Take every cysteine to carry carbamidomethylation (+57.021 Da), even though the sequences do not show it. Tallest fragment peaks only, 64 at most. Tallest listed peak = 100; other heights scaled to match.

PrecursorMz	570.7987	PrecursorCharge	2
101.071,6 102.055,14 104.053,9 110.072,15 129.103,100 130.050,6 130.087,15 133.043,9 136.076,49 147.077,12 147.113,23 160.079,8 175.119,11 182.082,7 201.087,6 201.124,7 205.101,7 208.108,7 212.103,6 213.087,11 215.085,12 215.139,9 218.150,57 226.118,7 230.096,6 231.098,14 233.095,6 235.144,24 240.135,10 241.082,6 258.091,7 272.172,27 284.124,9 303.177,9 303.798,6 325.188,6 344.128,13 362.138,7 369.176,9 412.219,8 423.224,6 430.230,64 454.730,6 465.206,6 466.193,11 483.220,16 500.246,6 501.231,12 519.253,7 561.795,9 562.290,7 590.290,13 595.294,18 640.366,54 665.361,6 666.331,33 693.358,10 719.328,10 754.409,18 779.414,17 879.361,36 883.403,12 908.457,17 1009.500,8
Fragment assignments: y1 +K at 147.113, y2 +A at 218.150, y4 +PD at 430.230, y6 +PL at 640.366, y7 +N at 754.409, b4 at 501.231, y1-H2O at 129.103, y1-NH3 at 130.087, y2-NH3 at 201.124, y4-H2O at 412.219, b2-H2O at 241.082, b3-H2O at 369.176, b4-H2O at 483.220, b6-H2O at 693.358, a1 at 102.055, a2 at 231.098, p-H2O++ at 561.795, p-NH3++ at 562.290, internal-PDA at 284.124, internal-NPL at 325.188, internal-PLPD at 423.224
Interpretation: EEKNPLPDAK, firm, 99%
Formula: C49H81N13O18
Theoretical neutral mass: 1139.5823 Da
Backbone bonds with an ion: 5 of 9
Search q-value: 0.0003
Protein match: Microtubule-associated protein futsch-like (LOC116298974, A0A6P8ICI1)
Residues: 330-339
Termini: one end was not made by the enzyme
Order taken from the database: E1-K3, P5-L6, P7-D8

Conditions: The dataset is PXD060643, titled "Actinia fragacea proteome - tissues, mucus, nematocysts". The biological material was derived from Actinia fragacea. Sample details: extract: SDT buffer protein extract, trypsin digest. The peptides result from digestion with trypsin. Data were collected with HCD fragmentation on Q Exactive HF.